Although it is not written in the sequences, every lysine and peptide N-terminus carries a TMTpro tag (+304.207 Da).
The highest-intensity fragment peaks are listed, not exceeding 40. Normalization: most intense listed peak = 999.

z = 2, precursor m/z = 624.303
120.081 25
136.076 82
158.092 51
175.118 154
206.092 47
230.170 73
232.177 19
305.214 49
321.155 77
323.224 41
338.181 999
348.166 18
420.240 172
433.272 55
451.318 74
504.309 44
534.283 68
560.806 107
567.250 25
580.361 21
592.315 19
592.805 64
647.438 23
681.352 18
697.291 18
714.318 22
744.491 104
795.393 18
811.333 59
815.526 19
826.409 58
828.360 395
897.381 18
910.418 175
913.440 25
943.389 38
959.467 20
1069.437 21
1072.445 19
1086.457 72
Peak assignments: 120.08: imm(F) | 136.08: imm(Y) | 158.09: y1-NH3 | 175.12: y1 | 305.21: tag ion | 321.16: y2-NH3 | 338.18: y2 | 420.24: b1 | 534.28: b2 | 567.25: y5 | 681.35: b3 | 697.29: y6-NH3 | 714.32: y6 | 795.39: b5 | 811.33: y7-NH3 | 828.36: y7 | 910.42: b6
Leading candidate: N(deam)NFGGDYR
Posterior probability: 0.99
Molecular formula: C48[13C]7H79N13[15N]2O18 | Theoretical neutral mass: 1246.5903 Da | Share of listed intensity explained: 71% | Backbone bonds with an ion: 6 of 7 | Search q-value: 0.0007 | Observed mass: 1246.591 Da

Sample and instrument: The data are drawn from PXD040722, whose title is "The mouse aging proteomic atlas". Sample from Mus musculus. Sample conditions: strain: C57BL/6J; genotype: wild type; mixed in run: ages 6, 15, 24 and 30 months. The sample was digested using trypsin. Data acquired on Orbitrap Fusion Lumos.